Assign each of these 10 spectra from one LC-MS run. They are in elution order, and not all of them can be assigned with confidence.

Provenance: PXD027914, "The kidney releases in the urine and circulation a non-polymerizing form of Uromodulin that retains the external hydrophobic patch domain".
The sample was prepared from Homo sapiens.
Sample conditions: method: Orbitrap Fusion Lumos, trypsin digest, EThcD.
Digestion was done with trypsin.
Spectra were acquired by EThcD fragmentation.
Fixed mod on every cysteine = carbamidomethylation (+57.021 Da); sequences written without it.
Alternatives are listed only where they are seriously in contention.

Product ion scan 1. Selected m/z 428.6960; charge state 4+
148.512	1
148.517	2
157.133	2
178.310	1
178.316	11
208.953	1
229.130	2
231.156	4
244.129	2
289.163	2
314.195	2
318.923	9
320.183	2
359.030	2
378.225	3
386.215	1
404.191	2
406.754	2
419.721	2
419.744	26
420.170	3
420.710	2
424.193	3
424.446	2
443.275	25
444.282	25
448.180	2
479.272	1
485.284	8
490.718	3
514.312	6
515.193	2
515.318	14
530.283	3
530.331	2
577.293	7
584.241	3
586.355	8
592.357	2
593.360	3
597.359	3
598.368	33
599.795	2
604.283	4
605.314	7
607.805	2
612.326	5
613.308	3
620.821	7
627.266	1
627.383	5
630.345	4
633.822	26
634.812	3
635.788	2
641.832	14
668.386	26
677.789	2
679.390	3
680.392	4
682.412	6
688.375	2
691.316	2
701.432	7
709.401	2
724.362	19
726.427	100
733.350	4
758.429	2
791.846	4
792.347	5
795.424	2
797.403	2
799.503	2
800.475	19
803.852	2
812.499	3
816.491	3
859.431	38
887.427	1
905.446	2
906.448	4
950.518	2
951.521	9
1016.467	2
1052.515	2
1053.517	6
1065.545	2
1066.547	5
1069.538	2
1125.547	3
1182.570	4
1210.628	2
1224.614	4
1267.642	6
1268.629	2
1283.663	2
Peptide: SYSCQVTHEGSTVEK
Confidence in the match: probable, 85%
Close rivals: another sequence or form (outside chance, 15%)
Chemical formula: C70H110N20O28S
Measured neutral mass: 1710.755 Da
Peak annotations:
p-H2O^4 424.193
p-H2O^4+i 424.446
c8^2 490.718
c4 515.193
z11^2 599.795
z6+H 605.314
y11^2 607.805
c11^2 627.266
c12^2 677.789
z7 733.350
c14^2 791.846
c14^2+i 792.347

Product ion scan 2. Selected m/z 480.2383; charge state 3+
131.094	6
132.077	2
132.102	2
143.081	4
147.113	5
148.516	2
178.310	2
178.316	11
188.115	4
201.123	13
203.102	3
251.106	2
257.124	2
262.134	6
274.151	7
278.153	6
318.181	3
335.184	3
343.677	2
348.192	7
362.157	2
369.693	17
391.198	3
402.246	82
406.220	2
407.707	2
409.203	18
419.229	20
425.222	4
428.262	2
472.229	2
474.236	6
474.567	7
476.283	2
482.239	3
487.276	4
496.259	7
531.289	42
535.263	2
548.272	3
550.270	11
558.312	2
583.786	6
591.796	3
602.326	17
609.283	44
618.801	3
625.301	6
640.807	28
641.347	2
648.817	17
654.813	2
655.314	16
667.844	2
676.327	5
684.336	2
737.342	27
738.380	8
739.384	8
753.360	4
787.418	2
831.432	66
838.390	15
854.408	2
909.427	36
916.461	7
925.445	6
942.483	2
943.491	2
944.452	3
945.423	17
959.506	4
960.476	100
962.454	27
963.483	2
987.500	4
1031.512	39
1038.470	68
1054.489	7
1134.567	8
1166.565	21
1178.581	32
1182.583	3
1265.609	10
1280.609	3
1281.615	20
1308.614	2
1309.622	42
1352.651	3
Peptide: AANKEATQEAFMK
Confidence in the match: secure, 99%
Chemical formula: C61H99N17O21S
Protein: Fructose-bisphosphate aldolase B (ALDOB, P05062)
Measured neutral mass: 1437.693 Da
Peak annotations:
z1 131.094
b2 143.081
y1 147.113
b3 257.124
z2 262.134
c3 274.151
y2 278.153
b7^2 343.677
c4 402.246
b8^2 407.707
z3 409.203
y3 425.222
b9^2 472.229
p-H2O^3 474.236
p-NH3^3 474.567
y4 496.259
c5 531.289
z10^2 583.786
y10^2 591.796
c6 602.326
z5 609.283
y5 625.301
z11^2 640.807
y11^2 648.817
c12^2 655.314
z12^2 676.327
y12^2 684.336
z6 737.342
y6 753.360
c8 831.432
z7 838.390
y7 854.408
z8 909.427
y8 925.445
c9 960.476
c10 1031.512
z9 1038.470
y9 1054.489
z10 1166.565
c11 1178.581
y10 1182.583
z11 1280.609
z11+H 1281.615
c12-H 1308.614
c12 1309.622
z12+H 1352.651

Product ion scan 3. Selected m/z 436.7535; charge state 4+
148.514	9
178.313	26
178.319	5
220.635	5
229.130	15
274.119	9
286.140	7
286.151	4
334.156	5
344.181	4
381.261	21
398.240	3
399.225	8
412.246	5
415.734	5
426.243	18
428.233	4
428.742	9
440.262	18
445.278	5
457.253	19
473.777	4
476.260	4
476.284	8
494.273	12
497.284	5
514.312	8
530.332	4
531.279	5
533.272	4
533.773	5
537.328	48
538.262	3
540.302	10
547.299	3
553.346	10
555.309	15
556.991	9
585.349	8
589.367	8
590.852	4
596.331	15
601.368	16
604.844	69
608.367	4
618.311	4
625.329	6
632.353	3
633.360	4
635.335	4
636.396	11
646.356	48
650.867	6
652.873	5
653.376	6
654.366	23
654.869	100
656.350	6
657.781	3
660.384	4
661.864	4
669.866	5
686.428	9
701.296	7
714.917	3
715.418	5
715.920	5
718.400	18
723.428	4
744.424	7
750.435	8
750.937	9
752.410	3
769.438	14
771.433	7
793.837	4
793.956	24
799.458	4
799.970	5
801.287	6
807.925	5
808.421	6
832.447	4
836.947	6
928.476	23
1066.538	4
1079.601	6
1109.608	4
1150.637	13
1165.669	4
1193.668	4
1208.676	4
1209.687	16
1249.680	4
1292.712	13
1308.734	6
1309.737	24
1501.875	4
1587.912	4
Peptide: EVAKHPPAVYVLPPAR
Confidence in the match: secure, 99%
Chemical formula: C82H130N22O20
Measured neutral mass: 1742.985 Da
Peak annotations:
y4^2 220.635
y2-NH3 229.130
b8^2 415.734
y4 440.262
c4 445.278
c9^2 473.777
z5 537.328
b5-H2O 547.299
y5 553.346
c10^2 555.309
b11^2 596.331
c11^2 604.844
z6 636.396
z12^2 650.867
b12^2 652.873
b12^2+i 653.376
z13^2 714.917
z13^2+i 715.418
z13^2+2i 715.920
z14^2 750.435
z14^2+i 750.937
c15^2 793.956
z7 799.458
z15^2 799.970
c10 1109.608
c11 1208.676

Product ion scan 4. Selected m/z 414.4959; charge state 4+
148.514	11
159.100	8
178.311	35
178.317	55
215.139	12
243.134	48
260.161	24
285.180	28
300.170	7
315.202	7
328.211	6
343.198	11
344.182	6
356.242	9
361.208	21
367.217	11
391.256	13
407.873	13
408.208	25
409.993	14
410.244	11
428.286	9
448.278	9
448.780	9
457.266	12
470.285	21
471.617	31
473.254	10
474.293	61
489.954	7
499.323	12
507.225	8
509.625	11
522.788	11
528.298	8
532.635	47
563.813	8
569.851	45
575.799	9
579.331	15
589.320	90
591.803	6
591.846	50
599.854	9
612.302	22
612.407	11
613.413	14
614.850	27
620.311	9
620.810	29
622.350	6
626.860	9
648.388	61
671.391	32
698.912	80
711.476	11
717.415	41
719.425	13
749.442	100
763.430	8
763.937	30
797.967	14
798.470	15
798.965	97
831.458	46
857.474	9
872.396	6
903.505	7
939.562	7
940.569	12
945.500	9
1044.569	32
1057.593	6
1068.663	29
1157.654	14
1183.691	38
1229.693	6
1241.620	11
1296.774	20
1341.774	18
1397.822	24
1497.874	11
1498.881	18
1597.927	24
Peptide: LETLDKNNVLAIRR
Confidence in the match: secure, 99%
Chemical formula: C71H127N23O22
Protein: Olfactomedin-4 (OLFM4, Q6UX06)
Measured neutral mass: 1653.954 Da
Peak annotations:
z1 159.100
a2 215.139
b2 243.134
c2 260.161
z2 315.202
b3 344.182
z6^2 356.242
c3 361.208
p-H2O^4 409.993
p-H2O^4+i 410.244
z3 428.286
b4 457.266
z8^2 470.285
y12^3 471.617
c8^2 473.254
c4 474.293
z4 499.323
c9^2 522.788
c10^2 579.331
c5 589.320
z10^2 591.846
y10^2 599.854
z5 612.407
z5+H 613.413
c11^2 614.850
z11^2 648.388
c12^2 671.391
z12^2 698.912
z6 711.476
c6 717.415
c13^2 749.442
z13^2 763.430
c7 831.458
z8 939.562
z8+H 940.569
c8 945.500
c9 1044.569
z9+H 1068.663
c10 1157.654
z10+H 1183.691
z11+H 1296.774
c12 1341.774
z12+H 1397.822
c13 1497.874
c13+i 1498.881

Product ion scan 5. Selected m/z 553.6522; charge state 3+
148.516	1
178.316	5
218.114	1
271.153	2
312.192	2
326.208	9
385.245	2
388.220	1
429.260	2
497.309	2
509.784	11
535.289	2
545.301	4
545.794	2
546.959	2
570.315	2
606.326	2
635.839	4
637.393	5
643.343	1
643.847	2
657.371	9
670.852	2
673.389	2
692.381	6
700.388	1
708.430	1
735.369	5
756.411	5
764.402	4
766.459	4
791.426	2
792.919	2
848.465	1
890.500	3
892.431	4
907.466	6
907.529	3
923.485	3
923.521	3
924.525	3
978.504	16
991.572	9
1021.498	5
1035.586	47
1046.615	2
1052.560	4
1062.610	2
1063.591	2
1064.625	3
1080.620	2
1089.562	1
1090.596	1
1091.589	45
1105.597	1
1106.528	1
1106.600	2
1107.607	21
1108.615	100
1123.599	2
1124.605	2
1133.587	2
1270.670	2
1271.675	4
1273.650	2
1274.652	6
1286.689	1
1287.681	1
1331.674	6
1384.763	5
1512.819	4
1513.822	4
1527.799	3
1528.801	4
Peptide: RLHPYKDFIATLGK
Confidence in the match: uncertain, 60%
Close rivals: another sequence or form (uncertain, 40%)
Measured neutral mass: 1657.935 Da
Peak annotations:
z10^2 570.315
z8 848.465
b13 1512.819
b13+i 1513.822

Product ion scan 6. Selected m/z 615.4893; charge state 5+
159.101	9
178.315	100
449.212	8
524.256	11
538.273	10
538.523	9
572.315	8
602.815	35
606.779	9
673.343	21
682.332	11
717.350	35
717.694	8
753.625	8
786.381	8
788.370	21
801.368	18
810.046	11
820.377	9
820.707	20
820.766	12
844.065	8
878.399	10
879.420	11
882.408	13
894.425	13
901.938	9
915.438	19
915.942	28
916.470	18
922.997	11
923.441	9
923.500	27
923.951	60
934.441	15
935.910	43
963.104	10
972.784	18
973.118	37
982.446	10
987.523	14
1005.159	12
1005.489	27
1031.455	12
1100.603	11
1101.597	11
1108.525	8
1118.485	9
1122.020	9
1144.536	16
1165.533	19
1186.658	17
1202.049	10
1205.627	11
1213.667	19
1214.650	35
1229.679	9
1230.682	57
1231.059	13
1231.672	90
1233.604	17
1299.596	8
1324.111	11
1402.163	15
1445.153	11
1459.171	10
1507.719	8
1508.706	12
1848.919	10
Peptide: LGQYHGDAGDSLSWHNDKPFSTVDRDR
Confidence in the match: secure, 99%
Chemical formula: C132H193N41O45
Protein: Angiopoietin-related protein 6 (ANGPTL6, Q8NI99)
Measured neutral mass: 3072.410 Da
Peak annotations:
z1 159.101
z13^3 524.256
z10^2 602.815
c6 673.343
z12^2 717.350
c7 788.370
z21^3 801.368
z22^3 820.377
z22^3+i 820.707
c23^3 844.065
c16^2 878.399
c24^3 882.408
c25^3 934.441
c17^2 935.910
z25^3 963.104
c26^3 972.784
c26^3+i 973.118
b18-H2O^2 982.446
c10 1031.455
z19^2 1108.525
c11 1118.485
c20^2 1122.020
c21^2 1165.533
z10+H 1205.627

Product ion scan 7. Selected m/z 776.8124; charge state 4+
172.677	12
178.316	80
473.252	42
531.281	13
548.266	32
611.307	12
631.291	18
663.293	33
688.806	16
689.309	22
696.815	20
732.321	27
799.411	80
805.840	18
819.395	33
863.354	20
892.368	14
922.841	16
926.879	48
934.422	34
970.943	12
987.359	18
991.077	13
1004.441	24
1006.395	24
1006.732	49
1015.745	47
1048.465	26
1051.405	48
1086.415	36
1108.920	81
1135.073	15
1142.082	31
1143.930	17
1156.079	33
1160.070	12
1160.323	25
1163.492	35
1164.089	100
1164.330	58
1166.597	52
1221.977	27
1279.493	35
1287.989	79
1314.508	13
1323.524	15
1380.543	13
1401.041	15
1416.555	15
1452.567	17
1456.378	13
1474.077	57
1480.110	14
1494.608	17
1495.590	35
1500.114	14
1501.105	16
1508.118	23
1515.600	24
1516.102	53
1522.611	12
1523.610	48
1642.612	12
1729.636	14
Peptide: AWLCDRDNDCGDM[+15.9949]SDEKDCPTQPFR
Confidence in the match: secure, 99%
Chemical formula: C124H186N38O48S4
Protein: Low-density lipoprotein receptor-related protein 2 (LRP2, P98164)
Measured neutral mass: 3103.220 Da
Peak annotations:
z4 531.281
c4 548.266
z10^2 631.291
c5 663.293
z11^2 688.806
z11^2+i 689.309
y11^2 696.815
z12^2 732.321
z13^2 805.840
c6 819.395
z14^2 863.354
c15^2 922.841
c7 934.422
c16^2 987.359
z8 1004.441
z24^3 1006.395
z24^3+i 1006.732
c8 1048.465
c17^2 1051.405
z18^2 1086.415
c18^2 1108.920
z19^2 1143.930
c9 1163.492
z20^2 1221.977
c21^2 1287.989
c10 1323.524
c11 1380.543
c24^2 1474.077
c13 1642.612
c14 1729.636

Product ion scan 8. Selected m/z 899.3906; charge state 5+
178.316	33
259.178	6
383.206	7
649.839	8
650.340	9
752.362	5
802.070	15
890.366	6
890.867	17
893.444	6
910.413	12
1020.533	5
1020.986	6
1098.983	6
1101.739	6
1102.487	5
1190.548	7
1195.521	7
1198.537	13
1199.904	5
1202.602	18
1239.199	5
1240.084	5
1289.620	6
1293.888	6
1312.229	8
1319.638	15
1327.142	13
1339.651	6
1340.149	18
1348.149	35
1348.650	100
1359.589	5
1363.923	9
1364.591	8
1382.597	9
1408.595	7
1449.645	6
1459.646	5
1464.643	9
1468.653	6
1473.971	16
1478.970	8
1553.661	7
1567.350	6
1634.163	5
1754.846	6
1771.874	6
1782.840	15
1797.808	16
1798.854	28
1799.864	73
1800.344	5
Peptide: IQCAAGYEQSEHNVCQDIDECTAGTHNCRADQVCINLR
Confidence in the match: uncertain, 60%
Close rivals: another sequence or form (uncertain, 40%)
Measured neutral mass: 4491.917 Da
Peak annotations:
c2 259.178
c8 910.413
y20^2 1195.521
b35^3 1364.591
c27^2 1553.661
z15 1797.808
z15+H 1798.854

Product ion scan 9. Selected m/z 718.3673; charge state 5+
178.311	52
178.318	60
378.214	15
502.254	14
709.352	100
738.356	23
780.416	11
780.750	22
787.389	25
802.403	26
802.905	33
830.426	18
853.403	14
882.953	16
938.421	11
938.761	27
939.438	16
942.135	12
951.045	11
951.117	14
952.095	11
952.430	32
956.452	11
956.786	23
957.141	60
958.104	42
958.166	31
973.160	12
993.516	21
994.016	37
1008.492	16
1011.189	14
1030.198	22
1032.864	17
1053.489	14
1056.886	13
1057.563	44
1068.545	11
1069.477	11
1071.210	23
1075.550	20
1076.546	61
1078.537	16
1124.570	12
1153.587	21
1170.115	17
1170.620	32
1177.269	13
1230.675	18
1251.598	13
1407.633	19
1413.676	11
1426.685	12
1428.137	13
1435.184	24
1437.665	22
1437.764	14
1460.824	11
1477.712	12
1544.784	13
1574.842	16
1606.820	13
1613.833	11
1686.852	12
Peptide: NFVDSPIIVDITKDTFYKQPMFYHLGHFSK
Confidence in the match: probable, 90%
Chemical formula: C170H247N39O45S
Protein: Lysosomal acid glucosylceramidase (GBA1, P04062)
Measured neutral mass: 3586.800 Da
Peak annotations:
c3 378.214
z4 502.254
z12^2 738.356
c20^3 780.416
c20^3+i 780.750
z13^2 802.403
z13^2+i 802.905
c24^3 973.160
c17^2 993.516
c17^2+i 994.016
z26^3 1032.864
c18^2 1057.563
z27^3 1071.210
c27^3 1075.550
y27^3 1076.546
c28^3 1124.570
c29^3 1153.587
c20^2 1170.115
c20^2+i 1170.620
c11 1230.675
z10+H 1251.598
c14 1574.842

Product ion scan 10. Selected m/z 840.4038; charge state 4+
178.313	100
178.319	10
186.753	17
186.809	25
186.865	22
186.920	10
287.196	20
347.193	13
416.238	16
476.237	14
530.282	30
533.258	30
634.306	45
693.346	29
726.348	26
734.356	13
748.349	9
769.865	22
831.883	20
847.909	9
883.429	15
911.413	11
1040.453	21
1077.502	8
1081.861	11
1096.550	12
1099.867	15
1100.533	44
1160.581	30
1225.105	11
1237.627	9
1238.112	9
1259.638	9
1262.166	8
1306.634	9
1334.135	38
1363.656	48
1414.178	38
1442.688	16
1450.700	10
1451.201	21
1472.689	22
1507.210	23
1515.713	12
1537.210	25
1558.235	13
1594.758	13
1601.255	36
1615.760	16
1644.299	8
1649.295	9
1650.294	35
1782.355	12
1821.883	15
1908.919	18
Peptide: IDTEGTNYEQLVVDAGVSVIM[+15.9949]DFHYNEKR
Confidence in the match: secure, 99%
Chemical formula: C146H224N38O51S
Protein: Pro-epidermal growth factor (EGF, P01133)
Measured neutral mass: 3357.586 Da
Peak annotations:
z2 287.196
c3 347.193
z3 416.238
c4 476.237
z4 530.282
c5 533.258
c6 634.306
z5 693.346
z11^2 726.348
y11^2 734.356
c7 748.349
z12^2 769.865
z14^2 847.909
z15^2 883.429
c8 911.413
c9 1040.453
z19^2 1096.550
z20^2 1160.581
z21^2 1225.105
z22^2 1306.634
c24^2 1334.135
z24^2 1414.178
z25^2 1442.688
y25^2 1450.700
y25^2+i 1451.201
c26^2 1472.689
z26^2 1507.210
c27^2 1537.210
c14 1594.758
c28^2 1601.255
c17 1821.883
c18 1908.919